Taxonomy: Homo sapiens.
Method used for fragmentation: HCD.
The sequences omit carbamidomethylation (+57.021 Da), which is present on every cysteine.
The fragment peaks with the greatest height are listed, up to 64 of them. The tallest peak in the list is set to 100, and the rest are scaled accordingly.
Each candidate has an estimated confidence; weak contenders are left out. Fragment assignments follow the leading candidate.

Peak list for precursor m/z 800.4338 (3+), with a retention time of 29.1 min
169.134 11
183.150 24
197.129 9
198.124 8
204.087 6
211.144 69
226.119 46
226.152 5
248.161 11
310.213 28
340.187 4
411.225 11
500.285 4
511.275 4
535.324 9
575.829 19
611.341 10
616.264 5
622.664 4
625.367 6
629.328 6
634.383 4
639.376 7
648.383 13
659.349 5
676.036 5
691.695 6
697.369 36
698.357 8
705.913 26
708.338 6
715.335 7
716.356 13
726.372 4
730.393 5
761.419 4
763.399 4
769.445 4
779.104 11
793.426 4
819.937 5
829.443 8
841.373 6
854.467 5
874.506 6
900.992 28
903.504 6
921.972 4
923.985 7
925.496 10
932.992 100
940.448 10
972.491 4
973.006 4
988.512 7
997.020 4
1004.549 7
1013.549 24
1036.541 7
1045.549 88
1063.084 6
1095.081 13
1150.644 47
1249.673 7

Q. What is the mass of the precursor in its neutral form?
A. Computed: 2398.280 Da. Method: (m/z − 1.00728) × 3.

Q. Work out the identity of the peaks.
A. 248.161 is y2, 411.225 is y3, 611.341 is y5, 726.372 is y6, 854.467 is y7, 925.496 is y8, 1150.644 is y10, 575.829 is y10 2+, 625.367 is y11 2+, 763.399 is y13 2+, 819.937 is y14 2+, 932.992 is y16 2+, 997.020 is y17 2+, 1045.549 is y18 2+, 697.369 is y18 3+, 1095.081 is y19 2+, 730.393 is y19 3+, 211.144 is b2, 310.213 is b3, 535.324 is b5, 761.419 is b7, 874.506 is b8, 900.992 is y16-CH4SO 2+, 923.985 is y16-H2O 2+, 988.512 is y17-NH3 2+, 1013.549 is y18-CH4SO 2+, 1036.541 is y18-H2O 2+, 1063.084 is y19-CH4SO 2+, 183.150 is a2, 779.104 is precursor-CH4SO 3+, 169.134 is int(PV-CO), 197.129 is int(PV), 198.124 is int(PQ-CO), 226.119 is int(PQ), 340.187 is int(PEI), 616.264 is int(PEIM(+15.99)E), 715.335 is int(PEIM(+15.99)EV)

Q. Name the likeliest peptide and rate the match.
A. LPVPQPEIM(+15.99)EVPKAKDTVYTK
Probability correct: 99%